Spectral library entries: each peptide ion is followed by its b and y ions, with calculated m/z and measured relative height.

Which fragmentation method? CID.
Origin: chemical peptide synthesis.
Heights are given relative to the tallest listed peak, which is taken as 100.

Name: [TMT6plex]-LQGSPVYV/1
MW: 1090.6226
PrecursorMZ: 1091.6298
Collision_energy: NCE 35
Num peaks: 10
343.254 5 b1
471.313 15 b2
477.271 2 y4
528.334 12 b3
564.303 2 y5
615.366 53 b4
712.419 2 b5
749.383 2 y7
811.488 49 b6
974.551 100 b7

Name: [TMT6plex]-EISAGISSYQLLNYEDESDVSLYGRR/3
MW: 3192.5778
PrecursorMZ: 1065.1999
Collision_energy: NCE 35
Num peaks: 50
331.220 7 y2
359.213 13 b1
376.214 11 y6^2
388.242 4 y3
425.748 82 y7^2
472.297 13 b2
483.262 4 y8^2
526.778 19 y9^2
551.305 6 y4
559.329 19 b3
591.299 100 y10^2
630.366 17 b4
648.813 19 y11^2
664.389 5 y5
687.387 39 b5
713.334 7 y12^2
751.421 6 y6
794.866 13 y13^2
800.472 34 b6
850.489 25 y7
851.887 20 y14^2
887.504 23 b7
908.429 14 y15^2
964.971 11 y16^2
965.516 12 y8
974.536 17 b8
1029.000 11 y17^2
1052.548 7 y9
1110.532 7 y18^2
1137.599 11 b9
1154.048 5 y19^2
1181.591 18 y10
1197.564 22 y20^2
1254.106 7 y21^2
1265.657 29 b10
1282.617 27 y22^2
1296.618 4 y11
1318.135 8 y23^2
1361.651 42 y24^2
1378.742 18 b11
1418.193 16 y25^2
1425.661 4 y12
1491.826 16 b12
1510.240 13 b25^2
1588.724 2 y13
1605.869 6 b13
1702.767 1 y14
1768.932 2 b14
1815.851 1 y15
1897.974 4 b15

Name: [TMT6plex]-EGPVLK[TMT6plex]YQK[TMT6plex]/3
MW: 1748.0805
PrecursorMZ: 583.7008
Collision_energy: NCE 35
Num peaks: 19
188.642 3 y1^2
359.213 22 b1
376.276 21 y1
416.234 12 b2
504.334 15 y2
513.287 23 b3
541.852 44 b6^2
569.373 27 y5^2
612.355 10 b4
618.908 4 y6^2
623.384 18 b7^2
667.398 55 y3
687.413 27 b8^2
695.945 100 y8^2
725.440 11 b5
1024.656 3 y4
1082.697 1 b6
1137.740 1 y5
1236.808 2 y6

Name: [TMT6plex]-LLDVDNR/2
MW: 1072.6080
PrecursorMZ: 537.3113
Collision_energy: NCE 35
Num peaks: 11
175.119 3 y1
289.162 80 y2
343.254 4 b1
456.338 3 b2
503.257 27 y4
571.365 40 b3
618.284 2 y5
670.434 4 b4
731.368 4 y6
785.461 100 b5
899.504 3 b6

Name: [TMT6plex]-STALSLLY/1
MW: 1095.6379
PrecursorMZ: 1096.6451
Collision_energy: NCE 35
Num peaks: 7
317.202 2 b1
418.250 17 b2
489.287 44 b3
602.371 63 b4
689.403 85 b5
802.487 100 b6
915.571 100 b7

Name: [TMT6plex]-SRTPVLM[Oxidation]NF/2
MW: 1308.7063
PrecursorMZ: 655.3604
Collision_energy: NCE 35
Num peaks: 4
515.799 33 b7^2
540.249 33 y4
572.821 100 b8^2
574.351 33 b3

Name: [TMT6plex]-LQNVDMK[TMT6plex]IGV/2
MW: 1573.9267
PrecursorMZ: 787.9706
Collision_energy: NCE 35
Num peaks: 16
343.254 18 b1
471.313 15 b2
585.356 18 b3
644.378 100 b7^2
645.450 17 y4
684.424 15 b4
700.920 91 b8^2
729.431 34 b9^2
776.490 71 y5
799.451 84 b5
891.517 22 y6
930.492 10 b6
990.586 10 y7
1104.628 18 y8
1232.687 16 y9
1400.834 3 b8

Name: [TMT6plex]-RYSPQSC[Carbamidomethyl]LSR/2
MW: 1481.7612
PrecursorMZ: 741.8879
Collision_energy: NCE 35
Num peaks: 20
375.235 11 y3
386.271 44 b1
431.243 6 b5^2
467.724 44 y8^2
474.759 6 b6^2
535.266 11 y4
549.335 11 b2
554.774 28 b7^2
611.316 33 b8^2
622.298 11 y5
636.367 28 b3
654.832 72 b9^2
847.409 44 y7
861.478 11 b5
934.441 33 y8
948.510 6 b6
1097.504 100 y9
1108.541 11 b7
1221.625 11 b8
1308.657 50 b9

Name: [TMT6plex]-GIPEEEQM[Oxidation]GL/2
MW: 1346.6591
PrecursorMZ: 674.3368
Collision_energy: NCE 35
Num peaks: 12
287.192 10 b1
336.159 18 y3
400.276 100 b2
464.217 15 y4
593.260 13 y5
626.371 28 b4
722.303 13 y6
755.414 28 b5
884.456 41 b6
948.398 87 y8
1012.515 46 b7
1216.572 3 b9